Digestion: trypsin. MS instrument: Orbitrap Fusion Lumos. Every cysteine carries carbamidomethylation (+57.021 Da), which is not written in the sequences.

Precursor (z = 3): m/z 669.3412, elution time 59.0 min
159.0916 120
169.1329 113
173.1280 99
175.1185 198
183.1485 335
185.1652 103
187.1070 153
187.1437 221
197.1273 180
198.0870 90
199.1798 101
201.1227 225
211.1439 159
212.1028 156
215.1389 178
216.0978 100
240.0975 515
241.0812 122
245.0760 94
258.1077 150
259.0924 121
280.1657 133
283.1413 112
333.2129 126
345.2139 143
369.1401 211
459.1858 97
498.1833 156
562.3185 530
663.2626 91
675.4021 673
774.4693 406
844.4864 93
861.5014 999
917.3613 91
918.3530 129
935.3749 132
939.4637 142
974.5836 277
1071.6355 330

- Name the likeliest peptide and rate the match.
  EQEEFNTGPLSVLTQSVK
How sure: 99%

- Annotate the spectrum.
  173.1280 [internal LS-CO] | 183.1485 [internal PL-CO] | 187.1070 [internal SV] | 187.1437 [internal LT-CO] | 197.1273 [internal LT-H2O] | 198.0870 [internal NT-H2O] | 201.1227 [internal LS] | 211.1439 [internal PL] | 215.1389 [internal LT] | 216.0978 [internal NT] | 240.0975 [b2-H2O] | 241.0812 [b2-NH3] | 258.1077 [b2] | 259.0924 [internal EE] | 333.2129 [y3] | 369.1401 [b3-H2O] | 498.1833 [b4-H2O] | 562.3185 [y5] | 663.2626 [b5] | 675.4021 [y6] | 774.4693 [y7] | 861.5014 [y8] | 917.3613 [b8-H2O] | 918.3530 [b8-NH3] | 935.3749 [b8] | 974.5836 [y9] | 1071.6355 [y10]

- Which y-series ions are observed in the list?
  y3, y5, y6, y7, y8, y9 and y10.